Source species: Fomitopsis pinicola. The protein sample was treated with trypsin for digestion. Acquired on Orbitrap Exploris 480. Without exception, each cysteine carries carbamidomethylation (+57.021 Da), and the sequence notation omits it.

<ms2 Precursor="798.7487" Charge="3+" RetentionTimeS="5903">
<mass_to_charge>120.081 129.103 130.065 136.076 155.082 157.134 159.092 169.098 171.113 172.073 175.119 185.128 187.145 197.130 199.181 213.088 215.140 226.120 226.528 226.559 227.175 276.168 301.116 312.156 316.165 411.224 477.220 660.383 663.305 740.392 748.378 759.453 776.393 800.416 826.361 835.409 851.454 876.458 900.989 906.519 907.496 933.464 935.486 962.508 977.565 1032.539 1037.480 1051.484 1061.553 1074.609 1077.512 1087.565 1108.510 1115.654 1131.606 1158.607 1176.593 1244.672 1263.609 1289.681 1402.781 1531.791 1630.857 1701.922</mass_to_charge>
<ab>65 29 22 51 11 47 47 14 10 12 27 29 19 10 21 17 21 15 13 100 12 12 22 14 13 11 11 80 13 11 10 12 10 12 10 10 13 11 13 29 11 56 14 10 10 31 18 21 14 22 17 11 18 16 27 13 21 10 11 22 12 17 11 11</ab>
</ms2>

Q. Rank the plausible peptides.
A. NGEIAQYNFILVVGQTELETR - 99%

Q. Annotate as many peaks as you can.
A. 120.081 (imm(F)), 136.076 (imm(Y)), 172.073 (b2+), 175.119 (y1+), 276.168 (y2+), 301.116 (b3+), 748.378 (y6+), 876.458 (y7+), 933.464 (y8+), 1032.539 (y9+), 1037.480 (b9+), 1131.606 (y10+), 1244.672 (y11+)

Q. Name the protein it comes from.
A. Probable threonine--tRNA ligase, cytoplasmic (DAEQUDRAFT_733762, A0A165KRL3, Daedalea quercina), residues 666 to 686.

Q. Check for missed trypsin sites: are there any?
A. Missed cleavages: none.

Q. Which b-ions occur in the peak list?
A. b2, b3 and b9.